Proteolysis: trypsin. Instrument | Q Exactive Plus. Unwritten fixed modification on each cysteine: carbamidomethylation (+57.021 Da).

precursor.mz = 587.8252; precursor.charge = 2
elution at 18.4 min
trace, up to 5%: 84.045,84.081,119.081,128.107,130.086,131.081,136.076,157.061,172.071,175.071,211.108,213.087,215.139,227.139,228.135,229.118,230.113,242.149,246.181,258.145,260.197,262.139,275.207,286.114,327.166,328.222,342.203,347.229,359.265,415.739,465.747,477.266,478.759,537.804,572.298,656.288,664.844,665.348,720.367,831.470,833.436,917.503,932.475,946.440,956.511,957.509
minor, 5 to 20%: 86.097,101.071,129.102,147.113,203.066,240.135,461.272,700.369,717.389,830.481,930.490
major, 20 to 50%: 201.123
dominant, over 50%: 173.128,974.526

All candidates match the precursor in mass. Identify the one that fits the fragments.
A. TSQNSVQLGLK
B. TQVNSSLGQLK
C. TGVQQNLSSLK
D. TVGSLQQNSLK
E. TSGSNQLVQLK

Which one? D, TVGSLQQNSLK. How many b and y ions does each candidate match? 2 for A, 3 for B, 5 for C, 11 for D and 2 for E.

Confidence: very strong, 99%
Peaks accounted for: imm(Q-NH3) 84.045 | imm(K-NH3) 84.081 | imm(L/I) 86.097 | imm(Q) 101.071 | y1-H2O 129.102 | y1-NH3 130.086 | y1 147.113 | a2 173.128 | b2 201.123 | b3-H2O 240.135 | int. LQ 242.149 | b3 258.145 | y2 260.197 | b4-H2O 327.166 | y3 347.229 | y7^2 415.739 | y4 461.272 | y9-H2O^2 478.759 | y5-NH3 572.298 | y6-NH3 700.369 | y6 717.389 | y7 830.481 | y8 917.503 | y9-H2O 956.511 | y9-NH3 957.509 | y9 974.526